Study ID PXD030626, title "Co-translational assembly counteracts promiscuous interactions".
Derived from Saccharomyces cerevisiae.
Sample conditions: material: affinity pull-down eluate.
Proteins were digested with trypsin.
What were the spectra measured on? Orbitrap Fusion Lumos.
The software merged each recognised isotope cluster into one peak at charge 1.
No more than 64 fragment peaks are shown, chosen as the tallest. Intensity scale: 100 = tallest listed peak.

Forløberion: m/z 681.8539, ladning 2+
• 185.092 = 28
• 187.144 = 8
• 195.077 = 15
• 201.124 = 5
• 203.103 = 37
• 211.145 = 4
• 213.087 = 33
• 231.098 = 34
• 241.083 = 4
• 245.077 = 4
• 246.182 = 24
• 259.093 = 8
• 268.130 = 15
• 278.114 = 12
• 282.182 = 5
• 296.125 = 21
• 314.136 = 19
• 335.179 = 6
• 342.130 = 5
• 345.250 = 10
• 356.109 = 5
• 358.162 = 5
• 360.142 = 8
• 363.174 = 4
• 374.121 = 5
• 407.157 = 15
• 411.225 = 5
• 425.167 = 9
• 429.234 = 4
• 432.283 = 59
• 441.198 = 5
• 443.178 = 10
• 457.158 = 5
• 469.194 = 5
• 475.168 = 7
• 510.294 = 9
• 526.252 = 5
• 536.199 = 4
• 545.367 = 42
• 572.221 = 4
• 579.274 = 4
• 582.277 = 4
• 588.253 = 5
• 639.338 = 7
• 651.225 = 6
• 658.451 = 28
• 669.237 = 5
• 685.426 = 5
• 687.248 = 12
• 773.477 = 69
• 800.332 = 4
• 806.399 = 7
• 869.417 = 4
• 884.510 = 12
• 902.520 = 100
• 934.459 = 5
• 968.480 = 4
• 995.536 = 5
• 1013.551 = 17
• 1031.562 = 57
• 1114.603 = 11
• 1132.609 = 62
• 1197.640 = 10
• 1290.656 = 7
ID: ETTEEDIISVVK (99%)
Chemical formula: C58H99N13O24; Cleavages seen: 9 of 11; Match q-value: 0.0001; Protein match: Myosin-2 (MYO2, P19524); Protein positions: 735-746; Organism: Saccharomyces cerevisiae; Measured neutral mass: 1361.693 Da; Order taken from the database: E1-T2, V11-K12
Peak assignments:
• 185.092 = 28 unknown
• 187.144 = 8 unknown
• 195.077 = 15 unknown
• 201.124 = 5 int(IS)
• 203.103 = 37 a2+
• 211.145 = 4 unknown
• 213.087 = 33 b2-H2O+
• 231.098 = 34 b2+
• 241.083 = 4 int(EE-H2O)
• 245.077 = 4 int(ED)
• 246.182 = 24 y2+
• 259.093 = 8 int(EE)
• 268.130 = 15 unknown
• 278.114 = 12 unknown
• 282.182 = 5 unknown
• 296.125 = 21 unknown
• 314.136 = 19 b3-H2O+
• 335.179 = 6 unknown
• 342.130 = 5 int(TEE-H2O)
• 345.250 = 10 y3+
• 356.109 = 5 int(EED-H2O)
• 358.162 = 5 int(EDI)
• 360.142 = 8 int(TEE)
• 363.174 = 4 unknown
• 374.121 = 5 int(EED)
• 407.157 = 15 unknown
• 411.225 = 5 unknown
• 425.167 = 9 unknown
• 429.234 = 4 int(DIIS)
• 432.283 = 59 y4+
• 441.198 = 5 unknown
• 443.178 = 10 b4-H2O+
• 457.158 = 5 unknown
• 469.194 = 5 unknown
• 475.168 = 7 int(TEED)
• 510.294 = 9 unknown
• 526.252 = 5 unknown
• 536.199 = 4 unknown
• 545.367 = 42 y5+
• 572.221 = 4 b5-H2O+
• 579.274 = 4 unknown
• 582.277 = 4 unknown
• 588.253 = 5 unknown
• 639.338 = 7 unknown
• 651.225 = 6 unknown
• 658.451 = 28 y6+
• 669.237 = 5 unknown
• 685.426 = 5 unknown
• 687.248 = 12 b6-H2O+
• 773.477 = 69 y7+
• 800.332 = 4 b7-H2O+
• 806.399 = 7 unknown
• 869.417 = 4 unknown
• 884.510 = 12 y8-H2O+
• 902.520 = 100 y8+
• 934.459 = 5 unknown
• 968.480 = 4 unknown
• 995.536 = 5 unknown
• 1013.551 = 17 y9-H2O+
• 1031.562 = 57 y9+
• 1114.603 = 11 y10-H2O+
• 1132.609 = 62 y10+
• 1197.640 = 10 unknown
• 1290.656 = 7 unknown